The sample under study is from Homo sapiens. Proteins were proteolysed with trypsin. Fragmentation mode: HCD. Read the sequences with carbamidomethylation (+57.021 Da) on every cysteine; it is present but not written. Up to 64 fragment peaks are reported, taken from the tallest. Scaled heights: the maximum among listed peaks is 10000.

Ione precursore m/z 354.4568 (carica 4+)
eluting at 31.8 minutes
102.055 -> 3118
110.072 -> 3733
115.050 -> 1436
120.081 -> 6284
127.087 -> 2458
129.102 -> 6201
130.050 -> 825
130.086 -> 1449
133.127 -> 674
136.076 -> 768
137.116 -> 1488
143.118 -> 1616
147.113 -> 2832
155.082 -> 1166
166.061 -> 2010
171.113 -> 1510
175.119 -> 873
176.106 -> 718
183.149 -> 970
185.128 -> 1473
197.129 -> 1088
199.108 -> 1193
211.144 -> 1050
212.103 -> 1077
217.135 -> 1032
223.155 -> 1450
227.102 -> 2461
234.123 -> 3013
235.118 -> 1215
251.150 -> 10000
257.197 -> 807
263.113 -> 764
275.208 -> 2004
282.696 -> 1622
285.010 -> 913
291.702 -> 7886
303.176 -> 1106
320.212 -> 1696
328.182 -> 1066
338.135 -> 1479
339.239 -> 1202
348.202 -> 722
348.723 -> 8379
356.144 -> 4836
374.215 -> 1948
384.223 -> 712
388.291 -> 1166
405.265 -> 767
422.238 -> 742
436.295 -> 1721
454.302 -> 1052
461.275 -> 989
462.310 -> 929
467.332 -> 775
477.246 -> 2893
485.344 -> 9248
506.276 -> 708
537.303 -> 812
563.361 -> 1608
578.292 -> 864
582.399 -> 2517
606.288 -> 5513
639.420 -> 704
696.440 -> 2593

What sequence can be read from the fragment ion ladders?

Precursor at m/z 354.4568 and 4+, hence neutral mass 1413.798 Da.

y ions, from the C-terminus, starting at water plus a proton (19.018):
y1 147.113: +128.095 = K
y2 275.208: +128.095 = K
y3 388.291: +113.083 = L/I
y4 485.344: +97.053 = P
y5 582.399: +97.055 = P
y6 639.420: +57.021 = G
y7 696.440: +57.020 = G
The gap from the last y ion to the whole peptide (MH+) is 718.37, which corresponds to unidentified residues

The b series is read from the N-terminus and starts from a proton (1.007):
b2 251.150: +250.143 = a gap (could be H + L/I, in either order)
b3 348.202: +97.052 = P
b4 477.246: +129.044 = E
b5 606.288: +129.042 = E

The complement of y 696.440 lies 113.08 from b 606.288: L/I

From these steps alone: (250.143 Da)PEELGGPPLKK. I and L are not distinguished.

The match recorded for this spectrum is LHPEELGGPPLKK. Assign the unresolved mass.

250.143 Da is LH, whose residues add up to 250.143.
Calculated mass 1413.798 Da; observed 1413.798 Da.

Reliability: 99%
Ion assignments: imm(E) = 102.055; imm(H) = 110.072; internal-GG = 115.050; internal-GP-CO = 127.087; y1-H2O = 129.102; y1-NH3 = 130.086; internal-LG-CO = 143.118; y1 = 147.113; internal-GP = 155.082; internal-LG = 171.113; internal-PL-CO = 183.149; internal-PE-CO = 199.108; internal-PL = 211.144; internal-GGP = 212.103; a2 = 223.155; internal-PE = 227.102; internal-HP = 235.118; b2 = 251.150; y2-H2O = 257.197; y2 = 275.208; y5++ = 291.702; y6++ = 320.212; internal-PEE-H2O = 338.135; internal-PLK = 339.239; b3 = 348.202; y7++ = 348.723; internal-PEE = 356.144; y3 = 388.291; y8++ = 405.265; internal-PPLK = 436.295; y9-NH3++ = 461.275; y4-H2O = 467.332; b4 = 477.246; y4 = 485.344; a5 = 578.292; y5 = 582.399; b5 = 606.288; y6 = 639.420; y7 = 696.440